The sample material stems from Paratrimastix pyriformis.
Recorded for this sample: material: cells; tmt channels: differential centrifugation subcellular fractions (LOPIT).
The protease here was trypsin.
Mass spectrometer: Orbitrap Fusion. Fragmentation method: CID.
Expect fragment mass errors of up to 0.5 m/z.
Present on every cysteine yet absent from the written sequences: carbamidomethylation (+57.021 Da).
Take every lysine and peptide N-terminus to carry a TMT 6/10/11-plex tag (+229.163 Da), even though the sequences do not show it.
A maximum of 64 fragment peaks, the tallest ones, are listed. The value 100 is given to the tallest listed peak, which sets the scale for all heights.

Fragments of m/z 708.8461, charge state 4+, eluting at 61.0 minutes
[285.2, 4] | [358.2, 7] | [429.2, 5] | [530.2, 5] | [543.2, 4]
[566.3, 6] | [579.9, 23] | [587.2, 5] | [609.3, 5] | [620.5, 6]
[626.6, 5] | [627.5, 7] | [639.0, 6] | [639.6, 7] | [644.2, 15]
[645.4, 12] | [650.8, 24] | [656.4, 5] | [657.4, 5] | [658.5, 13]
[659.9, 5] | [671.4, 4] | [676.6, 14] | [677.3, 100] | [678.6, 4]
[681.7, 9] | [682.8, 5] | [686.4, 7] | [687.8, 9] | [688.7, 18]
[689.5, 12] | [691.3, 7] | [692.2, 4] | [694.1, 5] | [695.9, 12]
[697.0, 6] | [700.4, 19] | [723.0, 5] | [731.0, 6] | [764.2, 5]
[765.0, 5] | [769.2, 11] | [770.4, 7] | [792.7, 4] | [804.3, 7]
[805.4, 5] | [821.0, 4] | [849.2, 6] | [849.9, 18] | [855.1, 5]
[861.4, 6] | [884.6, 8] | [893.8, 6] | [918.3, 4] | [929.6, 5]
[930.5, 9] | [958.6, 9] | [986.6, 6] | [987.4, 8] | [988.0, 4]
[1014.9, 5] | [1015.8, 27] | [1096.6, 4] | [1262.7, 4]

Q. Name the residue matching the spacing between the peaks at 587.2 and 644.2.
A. A difference of 57.0 is observed; it matches glycine (G), residue mass 57.0.

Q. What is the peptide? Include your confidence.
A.
1. GAATGGCGGGCGGGHHRPDDLLAISPR | high

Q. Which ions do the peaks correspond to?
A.
ion	m/z
y(5)	543.2
y(6)	656.4
y(7)	769.2
y(8)	884.6
y(10)	1096.6
y(14)²⁺	792.7
y(15)²⁺	821.0
y(16)²⁺	849.9
y(17)²⁺	929.6
y(19)²⁺	986.6
y(20)²⁺	1014.9
y(20)³⁺	677.3
b(2)	358.2
b(3)	429.2
b(4)	530.2
b(5)	587.2
b(6)	644.2
b(7)	804.3
b(8)	861.4
b(9)	918.3
b(17)³⁺	579.9
b(20)³⁺	688.7
y(7) iso1	770.4

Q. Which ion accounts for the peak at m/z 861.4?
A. m/z 861.4: b(8), the first 8 residues (GAATGGCG), charge 1+.

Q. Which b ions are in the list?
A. b2, b3, b4, b5, b6, b7, b8, b9, b17 and b20.